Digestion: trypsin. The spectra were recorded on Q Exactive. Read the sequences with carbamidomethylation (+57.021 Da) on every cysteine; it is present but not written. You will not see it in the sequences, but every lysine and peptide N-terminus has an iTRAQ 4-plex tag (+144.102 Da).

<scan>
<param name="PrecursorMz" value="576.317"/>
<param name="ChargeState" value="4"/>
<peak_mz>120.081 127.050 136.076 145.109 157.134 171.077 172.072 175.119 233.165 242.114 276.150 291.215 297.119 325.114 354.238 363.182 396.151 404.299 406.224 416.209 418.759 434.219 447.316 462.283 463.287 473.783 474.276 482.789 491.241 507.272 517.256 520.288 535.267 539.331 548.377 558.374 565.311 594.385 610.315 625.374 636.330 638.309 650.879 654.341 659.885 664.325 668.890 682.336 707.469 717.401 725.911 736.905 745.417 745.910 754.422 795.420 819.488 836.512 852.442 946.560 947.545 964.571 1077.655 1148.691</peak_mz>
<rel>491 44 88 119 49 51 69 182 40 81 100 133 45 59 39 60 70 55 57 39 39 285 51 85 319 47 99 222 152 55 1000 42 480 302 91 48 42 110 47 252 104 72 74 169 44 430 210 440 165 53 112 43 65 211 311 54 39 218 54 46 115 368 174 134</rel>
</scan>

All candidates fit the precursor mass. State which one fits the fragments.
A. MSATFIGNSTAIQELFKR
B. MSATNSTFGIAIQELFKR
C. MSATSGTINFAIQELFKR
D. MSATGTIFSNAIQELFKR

Option: A; peptide: MSATFIGNSTAIQELFKR.

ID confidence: good, 90%
Could also be: MASTFIGNSTAIQELFKR	speculative, 5%
Ions assigned, assuming the first: 120.081 imm(F) | 145.109 whole tag | 172.072 internal-GN | 175.119 y1 | 276.150 b1 | 354.238 y4²⁺ | 363.182 b2 | 406.224 a3 | 416.209 b3-H2O | 418.759 y5²⁺ | 434.219 b3 | 447.316 y2 | 473.783 y6-H2O²⁺ | 474.276 y6-NH3²⁺ | 482.789 y6²⁺ | 507.272 a4 | 517.256 b4-H2O | 535.267 b4 | 539.331 y7²⁺ | 594.385 y3 | 625.374 y9²⁺ | 654.341 a5 | 659.885 y10-H2O²⁺ | 664.325 b5-H2O | 668.890 y10²⁺ | 682.336 b5 | 707.469 y4 | 717.401 y11-NH3²⁺ | 725.911 y11²⁺ | 745.417 y12-H2O²⁺ | 745.910 y12-NH3²⁺ | 754.422 y12²⁺ | 795.420 b6 | 819.488 y5-NH3 | 836.512 y5 | 852.442 b7 | 946.560 y6-H2O | 947.545 y6-NH3 | 964.571 y6 | 1077.655 y7 | 1148.691 y8